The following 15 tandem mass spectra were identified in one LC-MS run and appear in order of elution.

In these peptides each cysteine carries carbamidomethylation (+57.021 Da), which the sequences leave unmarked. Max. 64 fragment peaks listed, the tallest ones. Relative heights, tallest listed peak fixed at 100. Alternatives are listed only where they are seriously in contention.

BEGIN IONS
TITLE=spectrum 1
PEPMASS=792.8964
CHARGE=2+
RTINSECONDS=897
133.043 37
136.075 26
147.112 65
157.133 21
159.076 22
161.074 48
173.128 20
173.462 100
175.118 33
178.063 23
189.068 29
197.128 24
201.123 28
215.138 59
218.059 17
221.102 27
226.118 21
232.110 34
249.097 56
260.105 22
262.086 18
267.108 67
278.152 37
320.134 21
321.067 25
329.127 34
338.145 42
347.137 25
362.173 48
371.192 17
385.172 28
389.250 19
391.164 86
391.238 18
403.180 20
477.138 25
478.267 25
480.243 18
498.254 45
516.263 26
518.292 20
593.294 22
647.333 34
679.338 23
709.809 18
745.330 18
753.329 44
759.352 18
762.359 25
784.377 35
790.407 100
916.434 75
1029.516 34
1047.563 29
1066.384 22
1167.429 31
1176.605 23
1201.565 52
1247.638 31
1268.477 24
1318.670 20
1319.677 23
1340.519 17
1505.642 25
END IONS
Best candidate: EHAAETSTEQQLIK (strong, 90%)
Modifications: none
Monoisotopic mass: 1583.7791 Da
Intensity explained: 19%
Measured neutral mass: 1583.778 Da
Peak labels: 147.11: y1 | 249.10: b2-H2O | 267.11: b2 | 320.13: b3-H2O | 338.15: b3 | 784.38: prec-NH3^2+ | 1047.56: y9 | 1176.61: y10 | 1247.64: y11 | 1318.67: y12 | 1319.68: y12 M+1

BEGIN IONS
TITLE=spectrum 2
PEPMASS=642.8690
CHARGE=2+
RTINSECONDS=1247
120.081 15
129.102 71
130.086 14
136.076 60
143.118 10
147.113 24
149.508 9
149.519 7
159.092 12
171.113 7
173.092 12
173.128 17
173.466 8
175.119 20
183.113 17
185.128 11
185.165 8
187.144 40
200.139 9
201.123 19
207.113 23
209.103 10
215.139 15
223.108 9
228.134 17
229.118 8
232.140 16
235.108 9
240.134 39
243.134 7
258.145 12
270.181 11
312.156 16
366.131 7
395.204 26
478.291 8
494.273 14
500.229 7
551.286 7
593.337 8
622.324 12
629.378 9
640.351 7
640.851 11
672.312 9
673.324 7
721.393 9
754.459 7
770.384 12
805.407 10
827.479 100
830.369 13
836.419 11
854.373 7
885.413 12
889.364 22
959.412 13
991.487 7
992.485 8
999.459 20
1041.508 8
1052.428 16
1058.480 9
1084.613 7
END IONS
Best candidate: VTEKPTPIFPR (very strong, 99%)
Modifications: none
Monoisotopic mass: 1283.7238 Da
Intensity explained: 23%
Measured neutral mass: 1283.723 Da
Peak labels: 120.08: imm(F) | 173.13: a2 | 175.12: y1 | 183.11: b2-H2O | 201.12: b2 | 312.16: b3-H2O | 478.29: y8^2+ | 593.34: y10^2+ | 629.38: y5 | 827.48: y7 | 1084.61: y9

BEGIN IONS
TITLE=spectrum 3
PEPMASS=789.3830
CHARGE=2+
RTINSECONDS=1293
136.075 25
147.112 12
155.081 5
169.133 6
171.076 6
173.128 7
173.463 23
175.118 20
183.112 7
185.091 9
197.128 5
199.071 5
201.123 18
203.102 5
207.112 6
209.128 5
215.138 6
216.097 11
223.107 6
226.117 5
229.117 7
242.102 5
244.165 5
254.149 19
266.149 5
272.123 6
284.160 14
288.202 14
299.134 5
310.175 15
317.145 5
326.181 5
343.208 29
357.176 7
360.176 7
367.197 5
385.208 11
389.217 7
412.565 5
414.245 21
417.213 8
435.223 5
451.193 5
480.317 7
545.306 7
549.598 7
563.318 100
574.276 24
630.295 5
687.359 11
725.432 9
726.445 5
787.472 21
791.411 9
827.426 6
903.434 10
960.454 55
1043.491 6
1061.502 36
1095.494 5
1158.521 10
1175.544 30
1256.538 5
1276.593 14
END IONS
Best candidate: LSTTNTGDTLCAPAR (very strong, 99%)
Modifications: only the fixed ones
Monoisotopic mass: 1576.7515 Da
Intensity explained: 47%
Measured neutral mass: 1576.751 Da
Peak labels: 173.13: a2 | 175.12: y1 | 183.11: b2-H2O | 185.09: int. TT-H2O | 197.13: int. TL-H2O | 201.12: b2 | 203.10: int. TT | 215.14: int. TL | 216.10: int. TN | 284.16: b3-H2O | 299.13: int. TTN-H2O | 317.15: int. TTN | 326.18: y3-NH3 | 343.21: y3 | 385.21: b4-H2O | 414.25: y4 | 574.28: y5 | 687.36: y6 | 903.43: y8 | 960.45: y9 | 1043.49: y10-H2O | 1061.50: y10 | 1158.52: y11-NH3 | 1175.54: y11 | 1276.59: y12

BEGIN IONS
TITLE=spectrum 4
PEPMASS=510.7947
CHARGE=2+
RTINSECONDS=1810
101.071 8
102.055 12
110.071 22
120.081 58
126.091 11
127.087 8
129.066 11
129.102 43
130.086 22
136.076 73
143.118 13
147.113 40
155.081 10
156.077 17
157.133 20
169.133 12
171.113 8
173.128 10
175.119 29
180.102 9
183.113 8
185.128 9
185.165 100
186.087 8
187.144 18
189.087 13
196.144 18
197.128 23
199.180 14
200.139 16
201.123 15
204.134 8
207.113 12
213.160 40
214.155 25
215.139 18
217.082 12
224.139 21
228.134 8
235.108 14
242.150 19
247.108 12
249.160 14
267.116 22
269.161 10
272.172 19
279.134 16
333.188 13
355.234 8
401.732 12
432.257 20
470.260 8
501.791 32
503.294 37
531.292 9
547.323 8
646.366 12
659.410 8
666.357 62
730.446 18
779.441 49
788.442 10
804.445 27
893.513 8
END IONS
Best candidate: QLIYAVTGR (very strong, 99%)
Modifications: none
Monoisotopic mass: 1019.5764 Da
Intensity explained: 31%
Measured neutral mass: 1019.575 Da
Peak labels: 101.07: a1 | 136.08: imm(Y) | 175.12: y1 | 214.16: a2 | 224.14: b2-H2O | 242.15: b2 | 333.19: y3 | 355.23: b3 | 432.26: y4 | 501.79: prec-H2O^2+ | 503.29: y5 | 666.36: y6 | 779.44: y7

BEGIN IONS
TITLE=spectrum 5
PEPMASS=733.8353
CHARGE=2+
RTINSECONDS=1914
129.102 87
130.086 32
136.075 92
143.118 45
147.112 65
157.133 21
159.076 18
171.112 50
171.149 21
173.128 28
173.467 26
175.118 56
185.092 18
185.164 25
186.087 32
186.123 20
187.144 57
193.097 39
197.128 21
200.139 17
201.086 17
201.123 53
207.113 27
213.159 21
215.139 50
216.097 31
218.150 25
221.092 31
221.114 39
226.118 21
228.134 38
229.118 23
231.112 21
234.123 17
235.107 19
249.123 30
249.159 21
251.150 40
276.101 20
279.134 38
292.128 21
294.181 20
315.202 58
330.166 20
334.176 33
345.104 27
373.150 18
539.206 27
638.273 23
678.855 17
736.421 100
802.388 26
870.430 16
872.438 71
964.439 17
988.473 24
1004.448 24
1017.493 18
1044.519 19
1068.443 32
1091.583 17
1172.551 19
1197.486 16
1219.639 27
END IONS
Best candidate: IGVESDDIVM(ox)CGR (strong, 90%)
Modifications: oxidation on M10
Monoisotopic mass: 1465.6541 Da
Intensity explained: 15%
Measured neutral mass: 1465.656 Da
Peak labels: 143.12: a2 | 171.11: b2 | 175.12: y1 | 539.21: y4 | 638.27: y5 | 802.39: y7-CH4SO | 1004.45: y9-CH4SO | 1068.44: y9 | 1197.49: y10

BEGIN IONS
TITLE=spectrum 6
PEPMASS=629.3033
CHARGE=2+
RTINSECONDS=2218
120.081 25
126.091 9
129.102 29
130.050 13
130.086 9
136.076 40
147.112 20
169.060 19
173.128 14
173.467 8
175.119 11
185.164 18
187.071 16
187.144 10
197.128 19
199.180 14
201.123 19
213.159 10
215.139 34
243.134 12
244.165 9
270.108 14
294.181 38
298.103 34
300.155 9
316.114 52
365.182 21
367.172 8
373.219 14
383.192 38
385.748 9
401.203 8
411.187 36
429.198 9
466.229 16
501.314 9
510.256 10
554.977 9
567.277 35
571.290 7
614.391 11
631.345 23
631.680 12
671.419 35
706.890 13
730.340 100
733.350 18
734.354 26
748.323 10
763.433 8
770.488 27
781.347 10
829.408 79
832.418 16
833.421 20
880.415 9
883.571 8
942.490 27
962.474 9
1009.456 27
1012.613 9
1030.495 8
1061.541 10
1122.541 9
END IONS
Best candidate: EGEIVYTGDFK (very strong, 99%)
Modifications: none
Monoisotopic mass: 1256.5925 Da
Intensity explained: 54%
Measured neutral mass: 1256.592 Da
Peak labels: 120.08: imm(F) | 129.10: y1-H2O | 130.09: y1-NH3 | 136.08: imm(Y) | 147.11: y1 | 169.06: b2-H2O | 185.16: int. IV-CO | 187.07: b2 | 213.16: int. IV | 215.14: int. EI-CO | 243.13: int. EI | 294.18: y2 | 298.10: b3-H2O | 300.16: int. GEI | 316.11: b3 | 401.20: a4 | 411.19: b4-H2O | 429.20: b4 | 466.23: y4 | 510.26: b5-H2O | 567.28: y5 | 730.34: y6 | 829.41: y7 | 942.49: y8

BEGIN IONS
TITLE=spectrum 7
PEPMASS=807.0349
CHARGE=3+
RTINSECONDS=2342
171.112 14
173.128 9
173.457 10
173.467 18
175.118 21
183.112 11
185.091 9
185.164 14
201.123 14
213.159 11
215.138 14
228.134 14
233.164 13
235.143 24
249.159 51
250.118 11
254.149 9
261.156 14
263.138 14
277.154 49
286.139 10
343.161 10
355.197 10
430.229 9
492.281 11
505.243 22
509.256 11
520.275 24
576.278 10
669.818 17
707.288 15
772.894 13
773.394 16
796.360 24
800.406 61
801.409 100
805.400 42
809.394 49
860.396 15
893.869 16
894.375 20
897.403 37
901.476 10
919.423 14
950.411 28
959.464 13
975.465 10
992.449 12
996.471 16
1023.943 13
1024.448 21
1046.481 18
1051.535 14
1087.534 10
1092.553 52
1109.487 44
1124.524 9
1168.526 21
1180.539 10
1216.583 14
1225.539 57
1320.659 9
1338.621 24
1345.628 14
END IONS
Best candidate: LGTTFIYVTHDQTEAM(ox)TM(ox)GDR (strong, 90%)
Modifications: oxidation on M16 and oxidation on M18
Monoisotopic mass: 2418.0832 Da
Intensity explained: 14%
Measured neutral mass: 2418.083 Da
Peak labels: 171.11: b2 | 175.12: y1 | 254.15: b3-H2O | 355.20: b4-H2O | 492.28: a5 | 520.28: b5 | 893.87: y15^2+ | 894.38: y15^2+ M+1 | 950.41: y16^2+ | 1023.94: y17^2+ | 1024.45: y17^2+ M+1

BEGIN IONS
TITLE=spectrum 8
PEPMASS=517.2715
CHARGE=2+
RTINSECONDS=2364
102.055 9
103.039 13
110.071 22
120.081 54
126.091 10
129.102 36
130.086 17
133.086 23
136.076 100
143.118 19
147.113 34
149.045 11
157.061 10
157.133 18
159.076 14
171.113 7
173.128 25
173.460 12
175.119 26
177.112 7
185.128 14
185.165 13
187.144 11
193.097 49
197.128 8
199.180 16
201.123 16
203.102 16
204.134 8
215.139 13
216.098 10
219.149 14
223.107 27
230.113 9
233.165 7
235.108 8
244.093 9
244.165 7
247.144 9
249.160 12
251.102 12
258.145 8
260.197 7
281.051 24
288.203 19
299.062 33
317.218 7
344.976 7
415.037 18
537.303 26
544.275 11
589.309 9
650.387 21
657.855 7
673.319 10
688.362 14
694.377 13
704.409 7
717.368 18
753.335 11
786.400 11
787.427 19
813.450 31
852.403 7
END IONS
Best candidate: GYYLGYGIK (very strong, 99%)
Modifications: none
Monoisotopic mass: 1032.5280 Da
Intensity explained: 30%
Measured neutral mass: 1032.528 Da
Peak labels: 129.10: y1-H2O | 130.09: y1-NH3 | 136.08: imm(Y) | 147.11: y1 | 193.10: a2 | 260.20: y2 | 317.22: y3 | 537.30: y5 | 650.39: y6 | 813.45: y7

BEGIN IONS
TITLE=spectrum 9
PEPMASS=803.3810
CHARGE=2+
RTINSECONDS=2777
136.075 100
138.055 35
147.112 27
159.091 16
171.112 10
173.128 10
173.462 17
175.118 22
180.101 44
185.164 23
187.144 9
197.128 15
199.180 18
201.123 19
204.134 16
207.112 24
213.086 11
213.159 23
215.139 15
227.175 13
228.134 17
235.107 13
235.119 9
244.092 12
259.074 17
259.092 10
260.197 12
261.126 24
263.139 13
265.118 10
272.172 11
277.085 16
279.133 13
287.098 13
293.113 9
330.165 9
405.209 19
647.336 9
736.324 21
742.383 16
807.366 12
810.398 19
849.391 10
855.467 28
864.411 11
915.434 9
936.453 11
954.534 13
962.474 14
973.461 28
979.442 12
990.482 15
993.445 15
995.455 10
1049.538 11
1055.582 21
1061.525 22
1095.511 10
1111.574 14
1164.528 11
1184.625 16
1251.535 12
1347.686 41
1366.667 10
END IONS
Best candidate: YANGNLYYEISNGK (very strong, 99%)
Modifications: none
Monoisotopic mass: 1604.7471 Da
Intensity explained: 24%
Measured neutral mass: 1604.747 Da
Peak labels: 136.08: imm(Y) | 147.11: y1 | 204.13: y2 | 207.11: a2 | 235.11: b2 | 330.17: int. EIS | 405.21: y4 | 647.34: y6 | 810.40: y7 | 973.46: y8

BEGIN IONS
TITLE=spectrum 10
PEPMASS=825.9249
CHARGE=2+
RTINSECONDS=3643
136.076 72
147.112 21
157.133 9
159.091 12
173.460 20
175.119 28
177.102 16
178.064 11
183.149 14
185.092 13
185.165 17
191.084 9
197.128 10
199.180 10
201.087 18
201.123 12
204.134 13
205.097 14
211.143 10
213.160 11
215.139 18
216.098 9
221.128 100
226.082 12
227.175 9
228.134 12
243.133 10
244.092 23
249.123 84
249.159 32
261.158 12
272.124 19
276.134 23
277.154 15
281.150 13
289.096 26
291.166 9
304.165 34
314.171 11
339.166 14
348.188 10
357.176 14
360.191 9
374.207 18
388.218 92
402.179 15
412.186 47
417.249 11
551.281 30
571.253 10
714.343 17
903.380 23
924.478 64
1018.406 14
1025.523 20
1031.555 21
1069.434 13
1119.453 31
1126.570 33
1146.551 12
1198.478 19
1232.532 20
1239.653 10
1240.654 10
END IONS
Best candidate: TFYITTPIYYPSGK (very strong, 99%)
Modifications: none
Monoisotopic mass: 1649.8341 Da
Intensity explained: 54%
Measured neutral mass: 1649.835 Da
Peak labels: 136.08: imm(Y) | 147.11: y1 | 183.15: int. PI-CO | 185.09: int. PS | 197.13: int. IT-H2O | 204.13: y2 | 211.14: int. PI | 215.14: int. IT | 221.13: a2 | 249.12: b2 | 249.16: int. YI-CO | 277.15: int. YI | 291.17: y3 | 374.21: int. PIY | 388.22: y4 | 412.19: b3 | 551.28: y5 | 714.34: y6 | 924.48: y8 | 1025.52: y9 | 1126.57: y10 | 1239.65: y11 | 1240.65: y11 M+1

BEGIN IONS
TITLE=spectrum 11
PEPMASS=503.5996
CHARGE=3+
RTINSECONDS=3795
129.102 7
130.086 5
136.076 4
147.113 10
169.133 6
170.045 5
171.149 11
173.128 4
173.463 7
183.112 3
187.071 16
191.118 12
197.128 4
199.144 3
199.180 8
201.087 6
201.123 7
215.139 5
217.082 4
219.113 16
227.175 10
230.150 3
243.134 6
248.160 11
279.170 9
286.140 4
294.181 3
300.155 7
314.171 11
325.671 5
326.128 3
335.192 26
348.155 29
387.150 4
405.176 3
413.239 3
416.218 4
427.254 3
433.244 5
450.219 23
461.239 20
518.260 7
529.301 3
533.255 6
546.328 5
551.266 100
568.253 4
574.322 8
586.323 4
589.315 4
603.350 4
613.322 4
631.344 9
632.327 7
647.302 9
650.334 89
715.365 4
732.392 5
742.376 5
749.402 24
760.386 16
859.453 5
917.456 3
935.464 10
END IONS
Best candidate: FAELLGEVVTDSTK (very strong, 99%)
Modifications: none
Monoisotopic mass: 1507.7770 Da
Intensity explained: 86%
Measured neutral mass: 1507.777 Da
Peak labels: 129.10: y1-H2O | 130.09: y1-NH3 | 147.11: y1 | 171.15: int. VV-CO | 173.13: int. VT-CO | 183.11: int. VT-H2O | 187.07: int. GE | 191.12: a2 | 199.14: int. VV | 199.18: int. LL-CO | 201.09: int. AE | 201.12: int. VT | 215.14: int. EL-CO | 217.08: int. TD | 219.11: b2 | 227.18: int. LL | 230.15: y2-H2O | 243.13: int. EL | 248.16: y2 | 286.14: int. GEV | 300.16: int. LGE | 314.17: int. AEL | 325.67: y6^2+ | 335.19: y3 | 348.16: b3 | 413.24: int. ELLG | 427.25: int. AELL | 433.24: a4 | 450.22: y4 | 461.24: b4 | 533.26: y5-H2O | 546.33: a5 | 551.27: y5 | 574.32: b5 | 603.35: a6 | 631.34: b6 | 632.33: y6-H2O | 650.33: y6 | 732.39: a7 | 742.38: b7-H2O | 749.40: y7 | 760.39: b7 | 859.45: b8 | 917.46: y9-H2O | 935.46: y9

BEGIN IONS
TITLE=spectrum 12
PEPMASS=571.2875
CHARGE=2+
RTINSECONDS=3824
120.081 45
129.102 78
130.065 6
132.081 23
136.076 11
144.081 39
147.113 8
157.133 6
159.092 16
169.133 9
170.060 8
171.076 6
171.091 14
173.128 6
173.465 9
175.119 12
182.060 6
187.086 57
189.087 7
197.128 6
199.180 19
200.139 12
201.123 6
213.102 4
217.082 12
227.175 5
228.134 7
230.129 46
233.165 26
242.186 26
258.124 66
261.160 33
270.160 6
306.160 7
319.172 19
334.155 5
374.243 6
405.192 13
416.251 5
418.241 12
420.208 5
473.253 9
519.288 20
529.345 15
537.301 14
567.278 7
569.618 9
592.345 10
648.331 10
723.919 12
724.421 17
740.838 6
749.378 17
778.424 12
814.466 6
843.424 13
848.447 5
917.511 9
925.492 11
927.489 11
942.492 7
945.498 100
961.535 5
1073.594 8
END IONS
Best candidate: TDFWFNAIK (strong, 90%)
Modifications: none
Monoisotopic mass: 1140.5604 Da
Intensity explained: 21%
Measured neutral mass: 1140.560 Da
Peak labels: 120.08: imm(F) | 129.10: y1-H2O | 147.11: y1 | 159.09: imm(W) | 189.09: a2 | 217.08: b2 | 242.19: y2-H2O | 592.35: y5 | 778.42: y6 | 925.49: y7

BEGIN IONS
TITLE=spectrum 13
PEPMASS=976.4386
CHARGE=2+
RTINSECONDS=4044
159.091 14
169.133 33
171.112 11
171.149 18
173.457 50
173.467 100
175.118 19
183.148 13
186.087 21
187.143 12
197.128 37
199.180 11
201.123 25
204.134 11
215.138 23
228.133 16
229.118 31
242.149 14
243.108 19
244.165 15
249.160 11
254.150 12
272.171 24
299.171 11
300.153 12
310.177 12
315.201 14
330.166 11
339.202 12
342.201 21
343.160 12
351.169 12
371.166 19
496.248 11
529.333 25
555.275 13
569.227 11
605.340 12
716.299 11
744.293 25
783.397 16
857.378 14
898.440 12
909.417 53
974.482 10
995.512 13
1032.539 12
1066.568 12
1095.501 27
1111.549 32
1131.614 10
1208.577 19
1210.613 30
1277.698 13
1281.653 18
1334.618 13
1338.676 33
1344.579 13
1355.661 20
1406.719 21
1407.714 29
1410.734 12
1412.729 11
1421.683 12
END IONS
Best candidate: TDADGHFIWPGFGDNFR (strong, 90%)
Modifications: none
Monoisotopic mass: 1950.8649 Da
Intensity explained: 17%
Measured neutral mass: 1950.863 Da
Peak labels: 159.09: imm(W) | 175.12: y1 | 716.30: a7 | 744.29: b7 | 857.38: b8 | 909.42: y8 | 1095.50: y9 | 1208.58: y10 | 1344.58: b12 | 1355.66: y11

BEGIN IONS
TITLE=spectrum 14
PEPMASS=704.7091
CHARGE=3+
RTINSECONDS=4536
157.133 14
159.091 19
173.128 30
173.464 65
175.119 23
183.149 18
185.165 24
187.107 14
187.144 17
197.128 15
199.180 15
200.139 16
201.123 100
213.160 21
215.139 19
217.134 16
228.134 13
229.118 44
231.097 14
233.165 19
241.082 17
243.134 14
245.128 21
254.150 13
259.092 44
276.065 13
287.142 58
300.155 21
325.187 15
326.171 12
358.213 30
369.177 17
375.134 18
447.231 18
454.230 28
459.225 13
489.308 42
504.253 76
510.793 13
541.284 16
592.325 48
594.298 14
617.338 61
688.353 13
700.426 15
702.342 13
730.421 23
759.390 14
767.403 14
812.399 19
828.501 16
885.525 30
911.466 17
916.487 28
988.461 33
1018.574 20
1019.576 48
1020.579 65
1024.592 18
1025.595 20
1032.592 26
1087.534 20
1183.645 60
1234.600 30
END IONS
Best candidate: TVAAVDCLVPGIGEIIGGSQR (strong, 90%)
Modifications: only the fixed ones
Monoisotopic mass: 2111.1045 Da
Intensity explained: 35%
Measured neutral mass: 2111.105 Da
Peak labels: 173.13: a2 | 175.12: y1 | 201.12: b2 | 228.13: int. GIG | 254.15: b3-H2O | 325.19: b4-H2O | 375.13: int. VDC | 447.23: y4 | 454.23: int. PGIGE | 504.25: y5 | 592.33: y12^2+ | 617.34: y6 | 730.42: y7 | 812.40: b8-H2O | 911.47: b9-H2O | 916.49: y9 | 1183.65: y12
Probable co-eluting peptide: DLASLCDVFVNDAFGTAHR, charge 3, m/z 703.33; its peaks: 229.12: b2 | 300.16: b3 | 541.28: y5 | 688.35: y6 | 759.39: y7 | 988.46: y9 | 1087.53: y10 | 1234.60: y11

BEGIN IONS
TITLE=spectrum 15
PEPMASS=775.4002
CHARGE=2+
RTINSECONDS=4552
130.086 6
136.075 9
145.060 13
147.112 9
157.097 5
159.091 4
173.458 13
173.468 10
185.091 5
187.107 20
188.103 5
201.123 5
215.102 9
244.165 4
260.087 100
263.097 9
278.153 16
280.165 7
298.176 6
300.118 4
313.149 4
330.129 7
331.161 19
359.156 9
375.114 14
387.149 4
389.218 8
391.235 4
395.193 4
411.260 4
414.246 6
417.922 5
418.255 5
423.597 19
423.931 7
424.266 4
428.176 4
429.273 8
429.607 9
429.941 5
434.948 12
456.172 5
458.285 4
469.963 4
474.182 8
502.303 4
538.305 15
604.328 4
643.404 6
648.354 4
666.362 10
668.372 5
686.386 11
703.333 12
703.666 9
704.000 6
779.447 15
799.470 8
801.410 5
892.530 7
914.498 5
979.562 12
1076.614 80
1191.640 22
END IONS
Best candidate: SGDVDPSLLQFIMK (very strong, 99%)
Modifications: none
Monoisotopic mass: 1548.7858 Da
Intensity explained: 66%
Measured neutral mass: 1548.786 Da
Peak labels: 130.09: y1-NH3 | 145.06: b2 | 147.11: y1 | 157.10: int. PS-CO | 185.09: int. PS | 187.11: int. DV-CO | 201.12: int. SL | 215.10: int. DV | 260.09: b3 | 278.15: y2 | 280.17: int. PSL-H2O | 298.18: int. PSL | 300.12: int. DPS | 330.13: int. DVD | 331.16: a4 | 359.16: b4 | 387.15: int. GDVD | 389.22: int. LQF | 391.24: y3 | 411.26: int. PSLL | 456.17: b5-H2O | 474.18: b5 | 502.30: int. LLQF | 538.31: y4 | 666.36: y5 | 686.39: int. PSLLQF | 779.45: y6 | 892.53: y7 | 979.56: y8 | 1076.61: y9 | 1191.64: y10

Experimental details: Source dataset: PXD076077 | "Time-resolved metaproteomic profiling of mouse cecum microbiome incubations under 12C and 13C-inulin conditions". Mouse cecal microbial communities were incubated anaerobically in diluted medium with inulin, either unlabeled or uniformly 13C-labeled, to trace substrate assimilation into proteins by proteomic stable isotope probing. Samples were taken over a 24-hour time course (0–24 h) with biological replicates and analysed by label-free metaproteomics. Digest: trypsin. Run on Orbitrap Fusion, fragmented with HCD.